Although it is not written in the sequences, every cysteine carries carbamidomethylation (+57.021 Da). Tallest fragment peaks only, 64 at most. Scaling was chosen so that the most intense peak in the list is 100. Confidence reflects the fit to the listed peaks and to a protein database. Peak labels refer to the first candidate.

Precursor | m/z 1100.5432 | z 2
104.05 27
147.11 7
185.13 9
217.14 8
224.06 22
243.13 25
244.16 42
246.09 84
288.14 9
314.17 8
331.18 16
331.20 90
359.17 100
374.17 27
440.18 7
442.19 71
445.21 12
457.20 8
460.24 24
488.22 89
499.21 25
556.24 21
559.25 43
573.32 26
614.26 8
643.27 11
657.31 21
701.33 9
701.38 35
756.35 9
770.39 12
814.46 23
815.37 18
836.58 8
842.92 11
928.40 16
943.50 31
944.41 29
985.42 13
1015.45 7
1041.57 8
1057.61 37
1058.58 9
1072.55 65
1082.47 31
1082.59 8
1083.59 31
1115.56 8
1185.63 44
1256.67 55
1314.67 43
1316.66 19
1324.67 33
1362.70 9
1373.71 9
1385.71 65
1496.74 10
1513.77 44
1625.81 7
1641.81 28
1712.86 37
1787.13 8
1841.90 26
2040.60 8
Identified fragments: 104.05 imm(M); 147.11 y1; 185.13 int. AL; 243.13 int. LE; 244.16 y2; 246.09 b2; 314.17 y3-17; 331.18 a3; 331.20 y3; 359.17 b3; 374.17 int. MLE; 445.21 int. MLEA; 457.20 int. EAQQ; 460.24 y4; 488.22 b4; 559.25 b5; 573.32 y5; 701.38 y6; 814.46 y7; 815.37 b7; 943.50 y8; 944.41 b8; 1015.45 b9; 1072.55 y9; 1185.63 y10; 1256.67 y11; 1385.71 y12; 1496.74 y13-17; 1513.77 y13; 1712.86 y15; 1841.90 y16
Top hit: [+43.0058]-AMLEAQQEALEELQLESPK [99%]
Modifications: carbamylation on the N-terminus
Precursor mass error: -0.5 ppm
Intensity explained: 66%
Protein's organism: Homo sapiens

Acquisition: Organism: Homo sapiens. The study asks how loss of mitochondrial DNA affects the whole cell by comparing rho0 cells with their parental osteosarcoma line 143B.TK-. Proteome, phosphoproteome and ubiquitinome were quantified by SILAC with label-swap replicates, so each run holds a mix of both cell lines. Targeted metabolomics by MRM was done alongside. Experimental condition: material: cells; strain: 143B.TK- and its rho0 derivative (mixed); method: SILAC labelling, Q Exactive; silac mix: rho0 cells versus parental 143B.TK- cells. Cleaved with trypsin. These are HCD spectra.